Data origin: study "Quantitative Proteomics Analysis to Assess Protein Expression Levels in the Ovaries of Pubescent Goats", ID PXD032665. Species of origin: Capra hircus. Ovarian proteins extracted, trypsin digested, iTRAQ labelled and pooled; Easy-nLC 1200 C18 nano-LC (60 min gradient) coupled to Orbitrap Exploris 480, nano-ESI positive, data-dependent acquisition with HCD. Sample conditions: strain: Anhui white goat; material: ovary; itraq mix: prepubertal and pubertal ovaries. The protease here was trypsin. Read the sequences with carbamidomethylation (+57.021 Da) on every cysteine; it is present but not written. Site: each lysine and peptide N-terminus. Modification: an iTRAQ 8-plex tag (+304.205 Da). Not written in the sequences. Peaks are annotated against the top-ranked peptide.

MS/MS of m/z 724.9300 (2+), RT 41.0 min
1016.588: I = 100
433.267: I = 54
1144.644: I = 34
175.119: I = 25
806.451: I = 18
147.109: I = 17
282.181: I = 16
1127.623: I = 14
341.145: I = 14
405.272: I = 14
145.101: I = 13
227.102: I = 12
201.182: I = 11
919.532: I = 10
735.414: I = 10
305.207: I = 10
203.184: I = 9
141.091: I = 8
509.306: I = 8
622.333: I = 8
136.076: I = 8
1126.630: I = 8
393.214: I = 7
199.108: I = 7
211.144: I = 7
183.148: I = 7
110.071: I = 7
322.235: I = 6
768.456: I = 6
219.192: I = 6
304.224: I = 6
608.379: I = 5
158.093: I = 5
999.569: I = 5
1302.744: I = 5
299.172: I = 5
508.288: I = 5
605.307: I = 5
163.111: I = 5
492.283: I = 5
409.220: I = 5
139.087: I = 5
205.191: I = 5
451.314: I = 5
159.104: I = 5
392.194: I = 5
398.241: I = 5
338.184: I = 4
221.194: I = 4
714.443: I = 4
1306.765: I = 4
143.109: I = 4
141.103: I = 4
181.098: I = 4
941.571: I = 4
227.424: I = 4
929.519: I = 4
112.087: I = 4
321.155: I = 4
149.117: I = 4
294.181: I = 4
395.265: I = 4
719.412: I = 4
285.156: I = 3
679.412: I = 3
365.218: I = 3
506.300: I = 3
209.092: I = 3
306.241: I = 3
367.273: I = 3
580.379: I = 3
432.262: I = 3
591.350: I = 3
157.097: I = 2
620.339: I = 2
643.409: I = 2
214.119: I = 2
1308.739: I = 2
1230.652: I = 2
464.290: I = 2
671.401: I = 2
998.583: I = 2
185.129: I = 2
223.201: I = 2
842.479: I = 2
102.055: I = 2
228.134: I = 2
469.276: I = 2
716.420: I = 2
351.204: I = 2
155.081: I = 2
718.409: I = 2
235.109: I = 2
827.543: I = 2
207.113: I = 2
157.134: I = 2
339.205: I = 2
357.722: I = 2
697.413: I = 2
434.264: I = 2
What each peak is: 175.12 = y1; 338.18 = y2; 409.22 = y3; 508.29 = y4; 622.33 = y5; 735.41 = y6; 806.45 = y7; 919.53 = y8; 1016.59 = y9; 433.27 = b1; 643.41 = b3; 714.44 = b4; 941.57 = b6; 158.09 = y1-17; 321.16 = y2-17; 392.19 = y3-17; 605.31 = y5-17; 999.57 = y9-17; 697.41 = b4-17; 405.27 = a1; 716.42 = prec-17^2; 157.13 = int. LA-28; 183.15 = int. PL-28; 185.13 = int. LA; 207.11 = int. AY-28; 211.14 = int. PL; 214.12 = int. NV; 228.13 = int. LN; 235.11 = int. AY; 282.18 = int. PLA; 285.16 = int. NVA; 299.17 = int. ALN; 395.27 = int. PLAL; 398.24 = int. ALNV; 509.31 = int. PLALN; 608.38 = int. PLALNV; 112.09 = R-17 immonium; 136.08 = Y immonium
Candidate: QPLALNVAYR
Reliability: confident
Chemical formula: C59[13C]7H109N18[15N]O17; Monoisotopic mass: 1447.8454 Da; Precursor error: +0.0 ppm; Matched intensity: 53%; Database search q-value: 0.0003; Source protein: Interleukin enhancer-binding factor 2 (ILF2, A0A8C2R7N9); Organism: Capra hircus; Neutral mass: 1447.845 Da; Order not fixed by the main ion series: none